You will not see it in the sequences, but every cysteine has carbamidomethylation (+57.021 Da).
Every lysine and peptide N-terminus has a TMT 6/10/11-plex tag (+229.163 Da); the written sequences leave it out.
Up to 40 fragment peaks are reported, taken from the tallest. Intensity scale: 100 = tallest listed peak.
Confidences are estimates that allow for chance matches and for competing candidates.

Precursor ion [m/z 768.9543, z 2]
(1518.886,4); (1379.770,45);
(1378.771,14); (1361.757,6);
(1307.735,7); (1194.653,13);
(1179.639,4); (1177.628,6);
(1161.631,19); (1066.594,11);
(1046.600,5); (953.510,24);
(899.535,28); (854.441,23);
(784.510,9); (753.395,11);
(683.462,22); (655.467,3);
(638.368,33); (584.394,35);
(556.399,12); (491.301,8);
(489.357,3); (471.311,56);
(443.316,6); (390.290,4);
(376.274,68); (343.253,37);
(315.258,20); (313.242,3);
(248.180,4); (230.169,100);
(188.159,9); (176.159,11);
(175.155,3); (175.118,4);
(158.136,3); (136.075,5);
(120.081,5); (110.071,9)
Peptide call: LQIVTDFDK [99%]
Mods: only the fixed ones
Matched intensity: 80%
Backbone bonds with an ion: 8 of 8
From protein: 5'-nucleotidase (NEMVEDRAFT_v1g116849, A7SFU1)
Taxon: Nematostella vectensis
Measured neutral mass: 1535.894 Da
Order not shown by the fragments: none
Identified fragments: Imm-F 120.08; whole tag 230.17; a1 315.26; b1 343.25; y1 376.27; a2 443.32; b2 471.31; y2 491.30; a3 556.40; b3 584.39; y3 638.37; a4 655.47; b4 683.46; y4 753.40; b5 784.51; y5 854.44; b6 899.54; y6 953.51; b7 1046.60; y7 1066.59; b8 1161.63; y8-17 1177.63; y8 1194.65

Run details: Sample: Nematostella vectensis. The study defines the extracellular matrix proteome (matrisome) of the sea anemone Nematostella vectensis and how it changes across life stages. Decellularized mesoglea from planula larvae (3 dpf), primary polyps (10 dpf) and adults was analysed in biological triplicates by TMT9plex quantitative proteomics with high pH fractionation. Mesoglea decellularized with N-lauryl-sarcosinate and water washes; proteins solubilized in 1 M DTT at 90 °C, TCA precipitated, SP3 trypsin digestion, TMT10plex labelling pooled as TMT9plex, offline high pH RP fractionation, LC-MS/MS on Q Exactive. Recorded for this sample: material: decellularized mesoglea (extracellular matrix). Digestion protease: trypsin. What were the spectra measured on? Q Exactive.